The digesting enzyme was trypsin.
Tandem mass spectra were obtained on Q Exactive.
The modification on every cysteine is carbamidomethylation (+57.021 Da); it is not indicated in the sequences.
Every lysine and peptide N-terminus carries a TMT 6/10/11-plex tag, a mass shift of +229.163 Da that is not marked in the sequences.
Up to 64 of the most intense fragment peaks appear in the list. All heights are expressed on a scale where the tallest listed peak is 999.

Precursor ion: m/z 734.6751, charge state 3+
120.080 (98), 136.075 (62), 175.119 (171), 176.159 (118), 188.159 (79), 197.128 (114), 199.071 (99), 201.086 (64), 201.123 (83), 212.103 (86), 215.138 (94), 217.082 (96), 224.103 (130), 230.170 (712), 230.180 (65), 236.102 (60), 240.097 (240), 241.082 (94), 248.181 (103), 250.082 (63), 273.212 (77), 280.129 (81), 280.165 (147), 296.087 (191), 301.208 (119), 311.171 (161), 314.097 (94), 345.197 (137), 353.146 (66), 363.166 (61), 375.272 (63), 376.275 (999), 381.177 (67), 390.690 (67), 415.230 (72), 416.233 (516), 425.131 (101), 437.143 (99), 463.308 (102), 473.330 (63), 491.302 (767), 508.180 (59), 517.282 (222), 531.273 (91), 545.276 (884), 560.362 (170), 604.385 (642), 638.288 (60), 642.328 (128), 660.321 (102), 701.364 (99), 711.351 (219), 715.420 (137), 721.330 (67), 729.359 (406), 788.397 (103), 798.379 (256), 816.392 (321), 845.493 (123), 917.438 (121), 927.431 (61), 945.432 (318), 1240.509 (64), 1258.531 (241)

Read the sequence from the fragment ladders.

For the precursor at m/z 734.6751 in charge state 3+, the neutral mass is 2201.003 Da.

Start at 19.018 (water plus a proton) and follow the y series from the C-terminus:
y1 376.275: +357.257 = K(+229.16)
y2 491.302: +115.027 = D
y3 604.385: +113.083 = L/I
Beyond the last y ion, up to the whole peptide (MH+): 1597.63 = residues left unassigned

b series, N-terminal end first, starting from the mass of a proton (1.007):
b1 301.208: +300.201 = A with the terminal +229.16
b2 416.233: +115.025 = D
b3 545.276: +129.043 = E
b4 642.328: +97.052 = P
b5 729.359: +87.031 = S
b6 816.392: +87.033 = S
b7 945.432: +129.040 = E

b 945.432 plus y 604.385 differs from the neutral mass plus two protons by 653.20 = residues left unassigned

What the steps support is ADEPSSE(653.20 Da)LDK; they leave the rest open. Read L as L or I.

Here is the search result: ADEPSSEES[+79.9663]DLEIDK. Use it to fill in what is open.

The gap of 653.20 is ES[+79.9663]DLE, calculated 653.195.
Calculated mass 2201.003 Da; observed 2201.003 Da.

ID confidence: 99%
Peaks accounted for: 376.275 [y1], 491.302 [y2], 604.385 [y3], 301.208 [b1], 416.233 [b2], 545.276 [b3], 642.328 [b4], 729.359 [b5], 816.392 [b6], 945.432 [b7], 715.420 [y4-H2O], 711.351 [b5-H2O], 798.379 [b6-H2O], 927.431 [b7-H2O], 1258.531 [b10-H3PO4], 273.212 [a1], 517.282 [a3], 701.364 [a5], 788.397 [a6], 917.438 [a7], 199.071 [internal SE-H2O], 217.082 [internal SE], 230.170 [cleaved tag]